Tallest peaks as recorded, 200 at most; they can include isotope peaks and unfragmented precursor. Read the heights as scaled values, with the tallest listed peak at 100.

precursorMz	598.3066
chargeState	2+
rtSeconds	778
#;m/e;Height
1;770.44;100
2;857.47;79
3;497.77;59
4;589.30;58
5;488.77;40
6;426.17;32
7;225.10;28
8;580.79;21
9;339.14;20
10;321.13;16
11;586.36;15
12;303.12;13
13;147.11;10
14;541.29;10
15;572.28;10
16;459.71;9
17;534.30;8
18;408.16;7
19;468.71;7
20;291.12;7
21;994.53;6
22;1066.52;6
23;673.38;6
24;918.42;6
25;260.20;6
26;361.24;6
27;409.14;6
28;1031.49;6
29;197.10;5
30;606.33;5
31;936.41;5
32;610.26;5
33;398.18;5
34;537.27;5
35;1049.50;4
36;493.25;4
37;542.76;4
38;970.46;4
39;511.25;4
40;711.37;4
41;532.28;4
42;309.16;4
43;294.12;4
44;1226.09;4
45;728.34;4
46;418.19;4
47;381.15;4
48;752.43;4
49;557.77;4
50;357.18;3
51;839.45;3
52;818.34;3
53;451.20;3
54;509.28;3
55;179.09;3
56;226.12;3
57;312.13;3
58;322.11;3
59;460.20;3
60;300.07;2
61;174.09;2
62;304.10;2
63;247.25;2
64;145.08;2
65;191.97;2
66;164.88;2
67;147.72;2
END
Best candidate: NSHSPSPQTIK
Confidence: 0.99
Formula: C50H82N16O18; Monoisotopic mass: 1194.5993 Da; Error: -0.5 ppm; Explained intensity: 80%; Backbone bonds with an ion: 9 of 10; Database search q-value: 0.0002; Order not fixed by the main ion series: P7-Q8
Fragment matches: 147.11 = y1, 260.20 = y2, 361.24 = y3, 586.36 = y5, 673.38 = y6, 770.44 = y7, 857.47 = y8, 994.53 = y9, 497.77 = y9(2+), 541.29 = y10(2+), 339.14 = b3, 426.17 = b4, 610.26 = b6, 418.19 = b8(2+), 936.41 = b9, 468.71 = b9(2+), 1049.50 = b10, 752.43 = y7-H2O, 488.77 = y9-H2O(2+), 532.28 = y10-H2O(2+), 321.13 = b3-H2O, 408.16 = b4-H2O, 409.14 = b4-NH3, 818.34 = b8-NH3, 918.42 = b9-H2O, 459.71 = b9-H2O(2+), 1031.49 = b10-H2O, 174.09 = a2, 398.18 = a4, 589.30 = prec-H2O(2+), 197.10 = internal SH-CO, 225.10 = internal SH, 226.12 = internal PQ, 294.12 = internal SHS-H2O, 312.13 = internal SHS, 511.25 = internal PSPQT, 460.20 = b9-H2O(2+) 13C

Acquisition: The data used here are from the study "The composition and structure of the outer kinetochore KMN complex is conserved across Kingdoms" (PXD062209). Taxonomy: Arabidopsis thaliana. Recorded for this sample: material: cell suspension culture; extract: GSrhino affinity purification, on-bead digest. Digestion was done with trypsin. Tandem mass spectra were obtained on Q Exactive.